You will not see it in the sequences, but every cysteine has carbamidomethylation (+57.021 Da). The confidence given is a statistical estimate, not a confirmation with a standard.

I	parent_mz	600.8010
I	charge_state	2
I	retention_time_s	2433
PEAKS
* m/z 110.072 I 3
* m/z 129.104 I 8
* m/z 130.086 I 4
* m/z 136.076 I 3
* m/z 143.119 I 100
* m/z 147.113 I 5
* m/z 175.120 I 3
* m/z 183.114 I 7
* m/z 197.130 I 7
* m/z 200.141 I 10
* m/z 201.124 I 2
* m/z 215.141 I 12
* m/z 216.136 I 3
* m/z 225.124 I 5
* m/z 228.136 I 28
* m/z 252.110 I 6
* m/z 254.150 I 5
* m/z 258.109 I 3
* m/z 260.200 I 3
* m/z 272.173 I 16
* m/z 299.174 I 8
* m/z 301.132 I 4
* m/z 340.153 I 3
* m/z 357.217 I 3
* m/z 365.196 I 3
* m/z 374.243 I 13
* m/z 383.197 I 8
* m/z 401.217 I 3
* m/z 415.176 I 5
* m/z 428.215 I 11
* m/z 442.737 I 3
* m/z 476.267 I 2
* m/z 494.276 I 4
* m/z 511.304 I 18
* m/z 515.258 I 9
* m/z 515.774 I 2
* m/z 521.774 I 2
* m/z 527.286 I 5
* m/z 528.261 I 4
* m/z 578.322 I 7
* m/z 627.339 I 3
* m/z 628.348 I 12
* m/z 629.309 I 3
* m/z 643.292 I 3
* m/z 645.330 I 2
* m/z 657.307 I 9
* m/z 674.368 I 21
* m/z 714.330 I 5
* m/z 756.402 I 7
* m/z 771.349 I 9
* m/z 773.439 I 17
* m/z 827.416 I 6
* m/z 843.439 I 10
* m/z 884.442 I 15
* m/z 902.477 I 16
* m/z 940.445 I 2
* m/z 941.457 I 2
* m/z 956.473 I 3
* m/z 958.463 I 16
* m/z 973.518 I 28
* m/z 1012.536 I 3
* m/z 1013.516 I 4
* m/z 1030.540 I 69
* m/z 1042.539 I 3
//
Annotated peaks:
y1 +R	175.120
y2 +P	272.173
y3 +E	401.217
y4 +N	515.258
y5 +L	628.348
y6 +Q	756.402
y7 +S	843.439
y8 +D	958.463
y8-H2O	940.445
b2-H2O	225.124
b3-H2O	340.153
a2	215.141
Match: ELDSQLNEPR
Assignment confidence: 0.99
Modified residues: none | Elemental formula: C49H81N15O20 | Mass error: +7.7 ppm | Bond coverage: 8 of 9 | Protein match: Nuclear pore complex protein Nup98-Nup96 (NUP98, P52948) | Residues: 1285-1294 | Species: Homo sapiens | Measured neutral mass: 1199.587 Da | Order not shown by the fragments: E1-L2

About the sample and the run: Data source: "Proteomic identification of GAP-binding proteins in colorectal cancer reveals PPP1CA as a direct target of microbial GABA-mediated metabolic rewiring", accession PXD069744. The sample was obtained from Homo sapiens. Experimental condition: strain: RKO; material: cell lysate; health: colorectal cancer; treatment: glyceraldehyde 3-phosphate. Enzyme used for proteolysis: trypsin. These are HCD spectra acquired on Orbitrap Fusion Lumos.